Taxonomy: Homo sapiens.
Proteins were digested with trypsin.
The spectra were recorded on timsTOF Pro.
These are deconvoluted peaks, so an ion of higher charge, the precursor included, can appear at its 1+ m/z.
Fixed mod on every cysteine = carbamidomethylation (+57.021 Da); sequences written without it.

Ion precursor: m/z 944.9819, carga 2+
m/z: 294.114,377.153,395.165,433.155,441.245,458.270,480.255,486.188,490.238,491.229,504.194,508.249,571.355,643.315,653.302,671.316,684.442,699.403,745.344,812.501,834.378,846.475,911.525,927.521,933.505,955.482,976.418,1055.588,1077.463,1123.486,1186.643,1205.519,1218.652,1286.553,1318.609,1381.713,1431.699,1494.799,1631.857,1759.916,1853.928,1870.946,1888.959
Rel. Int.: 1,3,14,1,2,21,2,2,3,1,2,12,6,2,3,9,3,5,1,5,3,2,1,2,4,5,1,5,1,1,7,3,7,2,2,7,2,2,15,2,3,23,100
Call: EQHLYYQDQLLPVSR (confidence 0.99)
Explained intensity: 79%
Cleavages seen: 11 of 14
Neutral mass: 1887.949 Da
Residues whose order the peaks leave open: P12-R15
Fragment annotation:
- precursor, 1888.959
- y4, 458.270
- y13, 1631.857
- b3, 395.165
- b4, 508.249
- b5, 671.316
- y10, 1218.652
- y11, 1381.713
- y5, 571.355
- y9, 1055.588
- y7, 812.501
- b3-H2O, 377.153
- b6, 834.378
- b5-H2O, 653.302
- b4-H2O, 490.238
- b9, 1205.519
- y6, 684.442
- b10, 1318.609
- y8, 927.521
- y4-NH3, 441.245
- a4, 480.255
- b11, 1431.699
- y12, 1494.799
- y14, 1759.916
- b8, 1077.463
- b4-NH3, 491.229